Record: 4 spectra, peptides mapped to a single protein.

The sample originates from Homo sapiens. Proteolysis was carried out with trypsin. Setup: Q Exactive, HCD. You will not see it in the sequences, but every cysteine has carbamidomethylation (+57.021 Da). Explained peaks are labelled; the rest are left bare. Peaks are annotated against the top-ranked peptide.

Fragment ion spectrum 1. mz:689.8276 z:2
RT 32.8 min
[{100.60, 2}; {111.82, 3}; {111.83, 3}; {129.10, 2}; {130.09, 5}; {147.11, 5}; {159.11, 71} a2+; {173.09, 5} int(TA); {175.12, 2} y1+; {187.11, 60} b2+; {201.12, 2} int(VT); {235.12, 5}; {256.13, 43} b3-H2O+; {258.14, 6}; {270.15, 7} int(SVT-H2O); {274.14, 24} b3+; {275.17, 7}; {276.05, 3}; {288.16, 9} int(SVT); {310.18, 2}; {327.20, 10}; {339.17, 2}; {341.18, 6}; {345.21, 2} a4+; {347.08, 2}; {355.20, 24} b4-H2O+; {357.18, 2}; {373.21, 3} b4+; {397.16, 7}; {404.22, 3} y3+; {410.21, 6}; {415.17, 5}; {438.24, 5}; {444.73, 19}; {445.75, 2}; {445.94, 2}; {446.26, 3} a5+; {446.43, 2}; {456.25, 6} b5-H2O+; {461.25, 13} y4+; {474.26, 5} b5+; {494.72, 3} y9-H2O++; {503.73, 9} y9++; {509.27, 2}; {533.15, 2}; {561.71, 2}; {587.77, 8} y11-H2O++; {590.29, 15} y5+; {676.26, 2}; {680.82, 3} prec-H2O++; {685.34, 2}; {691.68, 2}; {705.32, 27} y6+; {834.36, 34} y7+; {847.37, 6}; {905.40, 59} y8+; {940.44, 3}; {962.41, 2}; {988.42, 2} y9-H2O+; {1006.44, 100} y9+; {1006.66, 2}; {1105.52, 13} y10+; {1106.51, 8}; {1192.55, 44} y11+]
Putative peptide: SVSVTAEDEGTQR, probability 99%

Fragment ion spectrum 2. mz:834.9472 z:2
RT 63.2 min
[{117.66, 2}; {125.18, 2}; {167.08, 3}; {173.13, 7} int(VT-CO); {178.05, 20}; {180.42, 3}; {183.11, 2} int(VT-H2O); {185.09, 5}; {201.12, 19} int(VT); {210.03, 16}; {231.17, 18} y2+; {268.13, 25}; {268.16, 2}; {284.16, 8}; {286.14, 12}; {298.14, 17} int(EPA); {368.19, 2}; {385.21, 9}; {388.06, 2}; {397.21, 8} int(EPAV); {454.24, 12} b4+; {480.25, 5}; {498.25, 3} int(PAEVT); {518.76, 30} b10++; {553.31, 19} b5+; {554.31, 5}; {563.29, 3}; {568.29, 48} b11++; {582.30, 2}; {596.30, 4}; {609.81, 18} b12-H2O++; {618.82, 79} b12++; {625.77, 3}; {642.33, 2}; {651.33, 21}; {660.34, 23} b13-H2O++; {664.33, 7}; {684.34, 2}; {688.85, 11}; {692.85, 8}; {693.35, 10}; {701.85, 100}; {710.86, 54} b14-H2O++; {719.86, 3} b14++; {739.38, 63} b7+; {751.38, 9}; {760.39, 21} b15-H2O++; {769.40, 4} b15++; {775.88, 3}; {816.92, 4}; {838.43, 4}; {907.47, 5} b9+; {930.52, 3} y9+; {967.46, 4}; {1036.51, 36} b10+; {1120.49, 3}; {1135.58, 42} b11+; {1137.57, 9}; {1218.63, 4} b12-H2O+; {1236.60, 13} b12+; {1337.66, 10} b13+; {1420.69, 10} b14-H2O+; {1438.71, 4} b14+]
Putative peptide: REPAVGEPAEVTTTVL, probability 99%

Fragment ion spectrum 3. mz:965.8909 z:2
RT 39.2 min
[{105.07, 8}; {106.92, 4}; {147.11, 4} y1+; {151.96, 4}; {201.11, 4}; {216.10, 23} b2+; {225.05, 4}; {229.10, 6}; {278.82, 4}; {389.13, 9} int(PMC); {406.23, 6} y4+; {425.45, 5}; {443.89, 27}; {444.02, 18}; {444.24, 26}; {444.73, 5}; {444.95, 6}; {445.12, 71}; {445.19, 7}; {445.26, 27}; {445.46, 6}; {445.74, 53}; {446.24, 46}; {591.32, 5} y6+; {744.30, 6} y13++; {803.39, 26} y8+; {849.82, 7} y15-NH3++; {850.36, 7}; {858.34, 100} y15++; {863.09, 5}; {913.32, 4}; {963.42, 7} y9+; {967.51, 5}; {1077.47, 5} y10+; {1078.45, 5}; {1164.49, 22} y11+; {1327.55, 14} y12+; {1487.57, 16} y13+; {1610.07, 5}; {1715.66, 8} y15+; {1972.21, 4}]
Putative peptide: SQPMCYSNCPDGQSTAK, probability 99%

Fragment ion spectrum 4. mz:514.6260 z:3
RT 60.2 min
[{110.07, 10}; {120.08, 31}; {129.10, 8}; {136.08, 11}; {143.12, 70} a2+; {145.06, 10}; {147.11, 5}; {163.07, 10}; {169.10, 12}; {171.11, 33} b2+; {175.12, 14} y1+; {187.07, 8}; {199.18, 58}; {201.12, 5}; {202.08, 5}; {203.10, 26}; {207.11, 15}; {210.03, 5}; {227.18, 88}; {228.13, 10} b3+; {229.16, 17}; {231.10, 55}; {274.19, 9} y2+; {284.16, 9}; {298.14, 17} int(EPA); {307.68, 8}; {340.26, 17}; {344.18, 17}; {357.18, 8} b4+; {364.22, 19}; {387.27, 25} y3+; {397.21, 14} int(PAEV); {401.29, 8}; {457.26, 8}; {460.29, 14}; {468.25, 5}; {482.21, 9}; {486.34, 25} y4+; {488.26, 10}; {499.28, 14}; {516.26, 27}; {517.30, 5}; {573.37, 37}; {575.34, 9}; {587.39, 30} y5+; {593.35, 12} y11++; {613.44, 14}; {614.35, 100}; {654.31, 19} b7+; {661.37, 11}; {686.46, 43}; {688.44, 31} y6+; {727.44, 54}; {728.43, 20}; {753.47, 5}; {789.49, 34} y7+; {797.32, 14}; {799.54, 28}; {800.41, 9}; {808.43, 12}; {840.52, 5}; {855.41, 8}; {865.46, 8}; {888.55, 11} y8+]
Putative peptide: AVGEPAEVTTTVLVR, probability 99%

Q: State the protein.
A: Intercellular adhesion molecule 1 (ICAM1, P05362).

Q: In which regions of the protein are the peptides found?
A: SQPMCYSNCPDGQSTAK (88-104), REPAVGEPAEVTTTVL (159-174), AVGEPAEVTTTVLVR (162-176), SVSVTAEDEGTQR (275-287).

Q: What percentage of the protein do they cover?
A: Covered: 48 of 532 residues = 9%.